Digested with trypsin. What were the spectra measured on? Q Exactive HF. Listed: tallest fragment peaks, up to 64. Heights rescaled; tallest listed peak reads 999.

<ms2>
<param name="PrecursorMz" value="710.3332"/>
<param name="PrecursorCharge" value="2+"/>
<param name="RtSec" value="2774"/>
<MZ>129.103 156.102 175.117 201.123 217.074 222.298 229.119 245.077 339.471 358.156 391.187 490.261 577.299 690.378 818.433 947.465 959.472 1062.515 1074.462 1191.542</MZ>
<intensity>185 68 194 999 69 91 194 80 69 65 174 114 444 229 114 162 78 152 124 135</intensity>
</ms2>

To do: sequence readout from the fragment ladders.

The neutral mass is 1418.652 Da for the 2+ precursor at m/z 710.3332.

y-ion series, C-terminus onward, starting at 19.018 (water plus a proton):
y1 175.117: +156.099 = R
y3 391.187: +216.070 = a gap that may be D + T, or E + S (this step gives no order)
y4 490.261: +99.074 = V
y5 577.299: +87.038 = S
y6 690.378: +113.079 = L/I
y7 818.433: +128.055 = Q
y8 947.465: +129.032 = E
y10 1191.542: +244.077 = a gap that may be D + E, or M(+15.99) + P (this step gives no order)
Final y -> MH+: 228.12 = a gap that may be D + L/I, or E + V (this step gives no order)

With a proton (1.007) as the starting point, the b ladder from the N-terminus reads:
b2 229.119: +228.112 = a gap that may be D + L/I, or E + V, or M + P (this step gives no order)
b3 358.156: +129.037 = E

The complement of y 947.465 lies 115.05 from b 358.156: D

So far the sequence reads (228.112 Da)EDEQLSV(216.070 Da)R, with masses in place of the unread parts. Leu and Ile weigh the same, so both are written L.

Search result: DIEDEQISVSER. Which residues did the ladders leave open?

- DI: calculated 228.111, observed 228.112
- SE: calculated 216.075, observed 216.070
Calculated mass 1418.653 Da; observed 1418.652 Da.

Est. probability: 99%
What each peak is: 175.117 [y1], 201.123 [a2], 229.119 [b2], 245.077 [internal ED], 358.156 [b3], 391.187 [y3], 490.261 [y4], 577.299 [y5], 690.378 [y6], 818.433 [y7], 947.465 [y8], 1062.515 [y9], 1191.542 [y10]